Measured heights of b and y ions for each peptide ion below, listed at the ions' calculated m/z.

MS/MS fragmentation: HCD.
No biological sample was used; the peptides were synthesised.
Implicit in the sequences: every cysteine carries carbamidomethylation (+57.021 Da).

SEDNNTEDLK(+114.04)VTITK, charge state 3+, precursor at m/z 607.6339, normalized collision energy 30
147.113 290 [y1], 217.082 999 [b2], 248.160 789 [y2], 332.109 150 [b3], 361.245 290 [y3], 402.253 230 [y6^2], 446.152 60 [b4], 458.795 220 [y7^2]
462.292 789 [y4], 516.308 100 [y8^2], 560.195 80 [b5], 561.361 979 [y5], 580.830 60 [y9^2], 630.771 20 [b10^2], 631.354 190 [y10^2], 661.242 80 [b6]
688.375 220 [y11^2], 745.396 160 [y12^2], 802.910 789 [y13^2], 803.499 280 [y6], 867.431 90 [y14^2], 905.312 50 [b8], 916.583 220 [y7], 1018.396 40 [b9]
1031.609 500 [y8], 1160.652 310 [y9], 1261.700 150 [y10]

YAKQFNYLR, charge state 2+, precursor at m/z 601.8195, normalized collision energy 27
175.119 110 [y1], 235.108 110 [b2], 288.203 40 [y2], 363.203 90 [b3], 451.266 50 [y3], 484.769 999 [y7^2], 491.261 200 [b4], 520.288 400 [y8^2]
565.309 160 [y4], 638.330 40 [b5], 712.378 549 [y5], 752.373 20 [b6], 840.436 889 [y6], 915.436 10 [b7], 968.531 240 [y7], 1028.520 20 [b8]
1039.568 50 [y8]

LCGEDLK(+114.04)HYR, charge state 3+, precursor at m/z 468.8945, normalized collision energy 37
175.119 539 [y1], 238.124 70 [y3^2], 274.122 110 [b2], 338.182 559 [y2], 359.193 60 [y4^2], 415.735 100 [y5^2], 473.249 110 [y6^2], 475.241 999 [y3]
537.770 90 [y7^2], 566.281 170 [y8^2], 646.296 70 [y9^2], 717.379 549 [y4], 830.463 350 [y5], 945.490 410 [y6], 1074.533 130 [y7], 1131.554 200 [y8]

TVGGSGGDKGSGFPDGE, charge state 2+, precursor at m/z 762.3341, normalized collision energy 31
148.060 40 [y1], 201.123 330 [b2], 205.082 60 [y2], 258.145 50 [b3], 315.166 40 [b4], 320.109 50 [y3], 417.162 999 [y4], 516.241 20 [b7]
564.230 40 [y5], 631.268 60 [b8], 893.400 50 [y9], 903.417 50 [b11], 960.438 60 [b12], 1065.448 40 [y11], 1107.506 280 [b13], 1122.470 70 [y12]
1209.502 40 [y13], 1266.523 40 [y14], 1323.545 360 [y15]

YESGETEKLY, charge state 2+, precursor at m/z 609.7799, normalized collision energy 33
182.081 380 [y1], 293.113 999 [b2], 295.165 170 [y2], 380.145 120 [b3], 423.260 360 [y3], 437.167 20 [b4], 552.303 110 [y4], 566.209 50 [b5]
653.350 180 [y5], 667.257 30 [b6], 782.393 70 [y6], 796.300 90 [b7], 839.415 270 [y7], 924.395 40 [b8], 926.447 829 [y8], 1037.479 220 [b9]
1055.489 210 [y9]

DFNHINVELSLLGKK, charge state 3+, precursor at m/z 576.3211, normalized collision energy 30
147.113 150 [y1], 223.160 20 [y4^2], 263.103 80 [b2], 275.208 60 [y2], 279.702 30 [y5^2], 323.218 110 [y6^2], 332.229 310 [y3], 371.169 150 [b6^2]
379.760 110 [y7^2], 420.704 140 [b7^2], 444.282 40 [y8^2], 445.313 410 [y4], 485.225 150 [b8^2], 493.816 50 [y9^2], 514.204 150 [b4], 541.767 50 [b9^2]
558.397 310 [y5], 585.283 50 [b10^2], 607.379 60 [y11^2], 627.289 260 [b5], 645.429 999 [y6], 675.909 130 [y12^2], 732.930 150 [y13^2], 741.331 739 [b6]
758.513 799 [y7], 840.400 599 [b7], 887.556 270 [y8], 969.442 549 [b8], 986.624 50 [y9], 1082.526 60 [b9], 1100.667 50 [y10], 1169.559 40 [b10]

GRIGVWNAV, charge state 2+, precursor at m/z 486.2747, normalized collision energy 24
118.086 300 [y1], 189.123 420 [y2], 214.130 80 [b2], 303.166 90 [y3], 327.214 20 [b3], 335.195 90 [b6^2], 384.235 20 [b4], 392.217 549 [b7^2]
427.735 999 [b8^2], 483.304 689 [b5], 489.246 70 [y4], 669.383 509 [b6], 783.426 989 [b7], 854.463 699 [b8]

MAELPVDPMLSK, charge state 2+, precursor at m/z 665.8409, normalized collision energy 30
147.113 10 [y1], 203.085 300 [b2], 234.145 30 [y2], 332.127 729 [b3], 347.229 20 [y3], 443.739 220 [y8^2], 445.212 90 [b4], 500.281 40 [y9^2]
575.322 360 [y5], 690.349 80 [y6], 789.417 40 [y7], 886.470 999 [y8], 999.554 110 [y9], 1128.597 70 [y10], 1199.634 30 [y11]

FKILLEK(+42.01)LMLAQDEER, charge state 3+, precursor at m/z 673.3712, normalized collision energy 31
175.119 100 [y1], 276.171 100 [b2], 304.162 110 [y2], 338.648 10 [y5^2], 374.167 30 [y6^2], 389.255 60 [b3], 430.709 20 [y7^2], 433.204 140 [y3]
457.789 140 [b7^2], 496.229 10 [y8^2], 502.339 60 [b4], 514.331 50 [b8^2], 548.231 260 [y4], 615.423 60 [b5], 676.290 450 [y5], 744.465 70 [b6]
747.327 999 [y6], 860.411 769 [y7], 914.571 300 [b7], 991.451 490 [y8], 1027.655 270 [b8], 1104.535 150 [y9], 1158.696 200 [b9], 1271.780 10 [b10]

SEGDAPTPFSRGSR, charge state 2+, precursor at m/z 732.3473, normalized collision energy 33
175.119 40 [y1], 217.082 50 [b2], 274.103 10 [b3], 319.172 30 [y3], 389.130 40 [b4], 403.717 40 [y7^2], 460.167 30 [b5], 502.767 90 [y9^2]
538.286 999 [y10^2], 624.310 130 [y12^2], 806.427 20 [y7], 1004.527 30 [y9], 1289.576 10 [b13]

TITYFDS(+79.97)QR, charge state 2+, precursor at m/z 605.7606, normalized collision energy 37
175.119 789 [y1], 215.139 999 [b2], 303.178 410 [y2], 316.187 180 [b3], 585.203 80 [y4], 732.271 250 [y5], 895.335 160 [y6], 996.382 130 [y7]

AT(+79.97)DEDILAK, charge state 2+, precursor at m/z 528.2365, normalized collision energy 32
147.113 699 [y1], 218.150 979 [y2], 253.058 70 [b2], 331.234 729 [y3], 402.211 40 [y7^2], 444.318 490 [y4], 559.345 809 [y5], 688.388 999 [y6]
803.415 939 [y7]